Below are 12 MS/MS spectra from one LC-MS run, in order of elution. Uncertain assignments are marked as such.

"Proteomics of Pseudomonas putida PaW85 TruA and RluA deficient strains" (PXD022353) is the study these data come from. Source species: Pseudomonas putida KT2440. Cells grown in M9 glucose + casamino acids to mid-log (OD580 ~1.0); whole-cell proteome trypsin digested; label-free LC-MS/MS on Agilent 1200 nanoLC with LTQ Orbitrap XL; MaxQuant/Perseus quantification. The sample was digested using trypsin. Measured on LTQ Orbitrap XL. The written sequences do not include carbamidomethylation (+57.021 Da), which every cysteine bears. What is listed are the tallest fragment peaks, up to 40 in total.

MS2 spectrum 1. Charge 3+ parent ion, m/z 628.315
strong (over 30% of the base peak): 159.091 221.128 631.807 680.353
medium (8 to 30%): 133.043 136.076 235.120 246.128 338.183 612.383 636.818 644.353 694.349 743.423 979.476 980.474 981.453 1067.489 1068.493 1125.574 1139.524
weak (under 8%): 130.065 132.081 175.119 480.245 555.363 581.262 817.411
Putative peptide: TFCIPHGGGGPGMGPIGIR selected as M+2 [90%]
Calculated mass: 1879.9185 Da | Source protein: Glycine dehydrogenase (decarboxylating) 2 (gcvP2, Q88CI9) | Protein's organism: Pseudomonas putida | Neutral mass: 1881.923 Da (M+2 peak) | Residues whose order the peaks leave open: T1-I4, P5-H6, G7-G12, P15-I18
Interpreted peaks:
m/z 133.043: C(cam) immonium
m/z 175.119: y1
m/z 221.128: a2
m/z 555.363: y5
m/z 612.383: y6
m/z 680.353: y15++
m/z 743.423: y7
m/z 1125.574: y13

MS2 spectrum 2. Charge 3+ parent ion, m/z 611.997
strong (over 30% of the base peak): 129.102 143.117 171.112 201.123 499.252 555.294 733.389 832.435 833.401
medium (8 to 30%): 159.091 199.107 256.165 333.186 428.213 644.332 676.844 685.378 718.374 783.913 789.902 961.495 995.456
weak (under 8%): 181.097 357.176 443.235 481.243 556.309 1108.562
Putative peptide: GIPTLMLFKN(+0.98)GNVEATK [98%]
Calculated mass: 1832.9706 Da | Source protein: Thioredoxin (trxA, Q88CG6) | Protein's organism: Pseudomonas putida | Neutral mass: 1832.969 Da | Residues whose order the peaks leave open: G1-I2, M6-L7, G11-N12, V13-K17
Interpreted peaks:
m/z 129.102: y1-H2O
m/z 143.117: a2
m/z 171.112: b2
m/z 181.097: int. PT-H2O
m/z 199.107: int. PT
m/z 443.235: int. PTLM
m/z 481.243: y9++
m/z 555.294: y15+++
m/z 644.332: b12++
m/z 676.844: y12++
m/z 718.374: y7
m/z 733.389: y13++
m/z 783.913: y14++
m/z 832.435: y15++
m/z 833.401: y8
m/z 961.495: y9
m/z 1108.562: y10

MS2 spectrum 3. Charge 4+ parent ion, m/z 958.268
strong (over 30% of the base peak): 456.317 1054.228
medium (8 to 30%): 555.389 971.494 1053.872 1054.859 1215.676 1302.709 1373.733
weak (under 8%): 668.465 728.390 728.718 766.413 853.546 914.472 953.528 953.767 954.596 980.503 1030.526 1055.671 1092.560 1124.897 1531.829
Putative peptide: GALKNIVHGINHGEISADDKIISAASCTTNAIVPVLK selected as M+3 [35%]; or GALKNIVHGINHGDITADDKIISAASCTTNAIVPVLK selected as M+3 [35%]; or GALKNIVHGIN(+0.98)HGDITADDKIISAASCTTNAIVPVLK selected as M+2 [10%]; or GALKN(+0.98)IVHGINHGDITADDKIISAASCTTNAIVPVLK selected as M+2 [10%]
Neutral mass: 3829.043 Da (M+3 peak)
Interpreted peaks, assuming the first:
m/z 456.317: y4
m/z 555.389: y5
m/z 668.465: y6
m/z 728.390: b21+++
m/z 728.718: b21+++ isotope
m/z 766.413: y15++
m/z 853.546: y8
m/z 954.596: y9
m/z 971.494: b19++
m/z 1053.872: b31+++
m/z 1215.676: y11
m/z 1302.709: y12
m/z 1373.733: y13
m/z 1531.829: y15

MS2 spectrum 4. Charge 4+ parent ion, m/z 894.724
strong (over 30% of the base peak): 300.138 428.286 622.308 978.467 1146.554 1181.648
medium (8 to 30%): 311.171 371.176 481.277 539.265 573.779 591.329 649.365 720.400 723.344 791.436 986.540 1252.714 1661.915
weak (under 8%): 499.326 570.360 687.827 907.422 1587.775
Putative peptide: TPAAQQFYAPAPM(+15.99)AAAPAAAPVAAAAPAAEATAAAPALK selected as M+1 [90%]
Calculated mass: 3573.8290 Da | Source protein: Biotin carboxyl carrier protein of acetyl-CoA carboxylase (accB, Q88QD5) | Protein's organism: Pseudomonas putida | Neutral mass: 3574.867 Da (M+1 peak) | Residues whose order the peaks leave open: T1-Y8, P10-A11, P12-A16, P17-A20, P21-A26, P27-A33, P36-K39
Interpreted peaks:
m/z 311.171: int. AAAP
m/z 428.286: y4
m/z 481.277: int. PVAAAA
m/z 499.326: y5
m/z 570.360: y6
m/z 591.329: y13++
m/z 907.422: b8
m/z 978.467: b9
m/z 986.540: y23++
m/z 1146.554: b11
m/z 1181.648: y13
m/z 1661.915: y19

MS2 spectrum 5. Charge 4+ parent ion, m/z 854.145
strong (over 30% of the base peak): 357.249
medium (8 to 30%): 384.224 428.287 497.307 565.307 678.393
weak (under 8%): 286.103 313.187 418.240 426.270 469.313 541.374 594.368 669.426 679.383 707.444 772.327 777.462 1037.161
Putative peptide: DSTPGCTTEGQGFRDQHDAFAAANTVIFGVSR selected as M+1 [55%]; or none of these [45%]
Neutral mass: 3412.551 Da (M+1 peak)
Interpreted peaks:
m/z 286.103: b3-H2O
m/z 418.240: y4
m/z 565.307: y5
m/z 678.393: y6
m/z 777.462: y7
m/z 1037.161: y29+++

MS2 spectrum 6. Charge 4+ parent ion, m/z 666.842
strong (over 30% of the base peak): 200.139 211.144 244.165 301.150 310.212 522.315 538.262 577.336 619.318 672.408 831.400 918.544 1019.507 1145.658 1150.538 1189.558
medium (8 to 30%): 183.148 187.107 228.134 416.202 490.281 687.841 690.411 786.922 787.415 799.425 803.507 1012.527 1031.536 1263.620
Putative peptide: IKGLELGADDYLGKPFNPDELMAR selected as M+2 [90%]
Calculated mass: 2661.3472 Da | Source protein: DNA-binding dual transcriptional regulator OmpR (ompR, Q88R87) | Protein's organism: Pseudomonas putida | Neutral mass: 2663.339 Da (M+2 peak) | Residues whose order the peaks leave open: I1-D10, Y11-L12, G13-K14, P15-N17, P18-D19, L21-R24
Interpreted peaks:
m/z 416.202: y7++
m/z 490.281: y4
m/z 619.318: y5
m/z 687.841: y12++
m/z 831.400: y7
m/z 1012.527: b10
m/z 1189.558: y10

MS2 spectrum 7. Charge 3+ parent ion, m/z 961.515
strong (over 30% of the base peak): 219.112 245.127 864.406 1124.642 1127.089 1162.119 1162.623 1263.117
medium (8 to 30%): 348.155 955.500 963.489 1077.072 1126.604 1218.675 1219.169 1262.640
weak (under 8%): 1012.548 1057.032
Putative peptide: GLGSMIAVEVFEKGTHTPNAAAVGQVVAK selected as M+1 [60%]; or none of these [40%]
Neutral mass: 2881.523 Da (M+1 peak)
Interpreted peaks:
m/z 955.500: precursor-NH3+++
m/z 1012.548: y20++
m/z 1077.072: y21++
m/z 1124.642: y12
m/z 1126.604: y22++
m/z 1162.119: y23++
m/z 1162.623: y23++ isotope
m/z 1218.675: y24++
m/z 1219.169: y24++ isotope

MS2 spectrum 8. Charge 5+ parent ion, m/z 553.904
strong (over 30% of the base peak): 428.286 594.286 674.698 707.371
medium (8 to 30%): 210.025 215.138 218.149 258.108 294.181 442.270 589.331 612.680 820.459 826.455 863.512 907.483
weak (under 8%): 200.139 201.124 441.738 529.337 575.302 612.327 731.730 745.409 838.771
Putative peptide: ITLNMGLGEAIGDKKVIEHAVADLEK selected as M+1 [90%]
Calculated mass: 2763.4841 Da | Source protein: Large ribosomal subunit protein uL5 (rplE, Q88QM3) | Protein's organism: Pseudomonas putida | Neutral mass: 2764.484 Da (M+1 peak) | Residues whose order the peaks leave open: I1-T2, L3-N4, M5-L7, G8-E9, A10-I11, G12-K14, V16-E18, A20-V21, A22-K26
Interpreted peaks:
m/z 215.138: b2
m/z 258.108: int. GEA
m/z 441.738: y8++
m/z 442.270: b4
m/z 575.302: y5
m/z 612.327: y11++
m/z 612.680: y17+++
m/z 674.698: y19+++
m/z 707.371: b14++
m/z 745.409: y7
m/z 826.455: y15++

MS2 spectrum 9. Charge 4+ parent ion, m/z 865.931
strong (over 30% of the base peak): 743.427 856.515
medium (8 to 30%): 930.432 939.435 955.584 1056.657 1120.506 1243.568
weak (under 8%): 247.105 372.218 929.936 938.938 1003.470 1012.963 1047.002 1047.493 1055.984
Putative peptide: FSYKGQQLFHYMGTSTFSEYTVLPEISVAK selected as M+2 [40%]; or FSYKGQQIFHYMGTSTFSEYTVLPEISVAK selected as M+2 [20%]; or none of these [40%]
The sequence fits with Ile and with Leu.
Neutral mass: 3459.695 Da (M+2 peak)
Interpreted peaks, assuming the first:
m/z 372.218: y7++
m/z 743.427: y7
m/z 856.515: y8
m/z 929.936: b16-H2O++
m/z 930.432: b16-NH3++
m/z 938.938: b16++
m/z 939.435: b16++ isotope
m/z 955.584: y9
m/z 1003.470: b17-H2O++
m/z 1055.984: b18++
m/z 1120.506: b19++
m/z 1243.568: b21-H2O++

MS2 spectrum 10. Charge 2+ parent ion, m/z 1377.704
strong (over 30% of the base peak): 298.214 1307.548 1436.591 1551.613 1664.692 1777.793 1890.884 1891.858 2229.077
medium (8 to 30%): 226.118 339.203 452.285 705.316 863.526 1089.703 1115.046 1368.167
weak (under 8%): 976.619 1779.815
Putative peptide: ALLLNPQILLLDEPTSAMDNTGEER selected as M+1 [60%]; or ALLLNPQLLLLDEPTSAMDNTGEER selected as M+1 [25%]; or none of these [15%]
The sequence fits with Ile and with Leu.
Neutral mass: 2753.393 Da (M+1 peak)
Interpreted peaks, assuming the first:
m/z 226.118: int. PQ
m/z 298.214: b3
m/z 339.203: int. PQI
m/z 452.285: int. PQIL
m/z 705.316: y6
m/z 863.526: b8
m/z 976.619: b9
m/z 1089.703: b10
m/z 1115.046: y20++
m/z 1307.548: y12
m/z 1436.591: y13
m/z 1551.613: y14
m/z 1664.692: y15
m/z 1777.793: y16
m/z 1890.884: y17
m/z 2229.077: y20

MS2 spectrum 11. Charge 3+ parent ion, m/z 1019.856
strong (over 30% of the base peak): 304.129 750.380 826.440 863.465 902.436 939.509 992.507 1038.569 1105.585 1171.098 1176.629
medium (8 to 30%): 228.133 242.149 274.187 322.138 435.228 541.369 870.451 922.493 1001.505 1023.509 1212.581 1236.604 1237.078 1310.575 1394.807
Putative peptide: LGVNVDDLLVSQPDTGEQALEITDM(+15.99)LVR selected as M+1 [90%]
Calculated mass: 3055.5383 Da | Source protein: Protein RecA (recA, Q88ME4) | Protein's organism: Pseudomonas putida | Neutral mass: 3056.546 Da (M+1 peak) | Residues whose order the peaks leave open: L1-L8, S11-Q12, P13-Q18, T23-L26, V27-R28
Interpreted peaks:
m/z 274.187: y2
m/z 750.380: y6
m/z 826.440: b8
m/z 863.465: y7
m/z 902.436: y16++
m/z 922.493: b9-NH3
m/z 939.509: b9
m/z 992.507: y8
m/z 1038.569: b10
m/z 1105.585: y9
m/z 1176.629: y10

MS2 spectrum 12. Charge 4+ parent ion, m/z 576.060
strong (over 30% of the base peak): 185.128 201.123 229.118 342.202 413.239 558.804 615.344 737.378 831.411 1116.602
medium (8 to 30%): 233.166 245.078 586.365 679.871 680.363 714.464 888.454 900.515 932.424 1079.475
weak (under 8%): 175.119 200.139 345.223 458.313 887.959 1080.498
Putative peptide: DIIAILGMDELSEADKQLVAR selected as M+1 [99%]
Calculated mass: 2299.2093 Da | Source protein: ATP synthase subunit beta (atpD, Q88BX4) | Protein's organism: Pseudomonas putida | Neutral mass: 2300.211 Da (M+1 peak) | Residues whose order the peaks leave open: D1-I2, G7-M8, S12-E13, A14-D15, V19-A20
Interpreted peaks:
m/z 175.119: y1
m/z 185.128: int. IA
m/z 201.123: a2
m/z 229.118: b2
m/z 245.078: int. DE
m/z 342.202: b3
m/z 345.223: y3
m/z 413.239: b4
m/z 458.313: y4
m/z 558.804: y10++
m/z 586.365: y5
m/z 615.344: y11++
m/z 679.871: y12++
m/z 714.464: y6
m/z 737.378: y13++
m/z 831.411: y15++
m/z 887.959: y16++
m/z 888.454: y16++ isotope
m/z 900.515: y8
m/z 1116.602: y10